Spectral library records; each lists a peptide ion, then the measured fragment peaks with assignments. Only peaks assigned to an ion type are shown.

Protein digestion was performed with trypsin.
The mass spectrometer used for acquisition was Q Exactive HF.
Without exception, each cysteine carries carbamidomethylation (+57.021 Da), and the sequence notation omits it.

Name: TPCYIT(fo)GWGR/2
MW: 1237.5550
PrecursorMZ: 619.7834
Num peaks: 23
86.097 100 imm(L/I)
133.043 27 imm(C(cam))
136.076 46 imm(Y)
158.092 4 y1-NH3
159.092 7 imm(W)
171.113 28 a2
175.119 20 y1
181.096 3 b2-H2O
199.108 14 b2
230.095 9 internal PC-CO
232.140 3 y2
258.089 20 internal PC
296.106 15 internal CY-CO
324.100 8 internal CY
359.139 6 b3
421.154 7 internal PCY
475.240 4 y4
569.261 19 y9++
586.271 13 y5-H2O
604.284 14 y5
717.367 34 y6
880.427 41 y7
1040.461 33 y8
Assignment confidence: probable